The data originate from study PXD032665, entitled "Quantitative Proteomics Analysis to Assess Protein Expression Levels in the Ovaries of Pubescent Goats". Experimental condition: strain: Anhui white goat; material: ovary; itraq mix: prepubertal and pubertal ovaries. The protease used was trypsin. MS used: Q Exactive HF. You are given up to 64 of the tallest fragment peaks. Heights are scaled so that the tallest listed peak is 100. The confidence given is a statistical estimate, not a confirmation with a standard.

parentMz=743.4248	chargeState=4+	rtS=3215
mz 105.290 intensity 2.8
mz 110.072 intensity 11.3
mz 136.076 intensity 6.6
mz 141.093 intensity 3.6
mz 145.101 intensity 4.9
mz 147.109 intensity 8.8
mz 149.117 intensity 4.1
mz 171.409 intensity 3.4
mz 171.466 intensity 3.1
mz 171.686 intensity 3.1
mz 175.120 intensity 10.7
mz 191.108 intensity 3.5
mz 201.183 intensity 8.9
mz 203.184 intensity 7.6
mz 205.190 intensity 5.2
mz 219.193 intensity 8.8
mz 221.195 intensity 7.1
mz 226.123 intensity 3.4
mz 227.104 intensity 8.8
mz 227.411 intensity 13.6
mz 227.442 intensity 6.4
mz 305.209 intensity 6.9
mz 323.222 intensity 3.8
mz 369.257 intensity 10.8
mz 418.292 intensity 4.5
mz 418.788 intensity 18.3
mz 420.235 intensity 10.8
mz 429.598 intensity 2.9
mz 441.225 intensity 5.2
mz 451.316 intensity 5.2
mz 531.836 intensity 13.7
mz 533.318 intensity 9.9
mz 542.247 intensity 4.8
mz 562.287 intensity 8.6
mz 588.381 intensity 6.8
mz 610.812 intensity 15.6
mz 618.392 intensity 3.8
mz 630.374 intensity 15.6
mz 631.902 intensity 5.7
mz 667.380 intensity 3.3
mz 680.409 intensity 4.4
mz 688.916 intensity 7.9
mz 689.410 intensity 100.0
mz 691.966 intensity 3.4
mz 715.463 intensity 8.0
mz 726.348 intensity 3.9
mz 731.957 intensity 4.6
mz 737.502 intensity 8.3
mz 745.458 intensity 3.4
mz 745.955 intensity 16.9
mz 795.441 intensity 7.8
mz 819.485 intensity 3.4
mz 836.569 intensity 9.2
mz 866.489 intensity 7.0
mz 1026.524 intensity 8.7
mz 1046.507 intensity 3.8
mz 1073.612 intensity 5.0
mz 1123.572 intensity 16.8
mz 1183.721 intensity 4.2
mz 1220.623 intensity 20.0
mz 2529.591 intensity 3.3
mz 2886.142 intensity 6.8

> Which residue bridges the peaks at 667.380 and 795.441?
Spacing 128.061 -> glutamine (Q), residue mass 128.059.

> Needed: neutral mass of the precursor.
2969.670 Da, found by subtracting 1.00728 from the m/z and multiplying the difference by 4.

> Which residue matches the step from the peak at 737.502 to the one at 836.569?
Subtraction gives 99.067, which matches the residue mass of valine (V) (99.068).

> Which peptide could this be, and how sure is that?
{"(+304.21)-K(+304.21)VPELSDIFLPPC(+57.02)AQLLHER": 0.99}

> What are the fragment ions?
175.120 is y1, 441.225 is y3, 667.380 is y5, 795.441 is y6, 866.489 is y7, 1026.524 is y8, 1123.572 is y9, 562.287 is y9²⁺, 1220.623 is y10, 610.812 is y10²⁺, 737.502 is b1, 369.257 is b1²⁺, 836.569 is b2, 418.788 is b2²⁺, 531.836 is b4²⁺, 588.381 is b5²⁺, 631.902 is b6²⁺, 689.410 is b7²⁺, 745.955 is b8²⁺, 819.485 is b9²⁺, 680.409 is b7-H2O²⁺, 227.104 is PE internal, 542.247 is PELSD internal, 110.072 is immonium H, 305.209 is whole tag

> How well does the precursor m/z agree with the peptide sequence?
Calculated m/z: 743.4228; error: +2.7 ppm.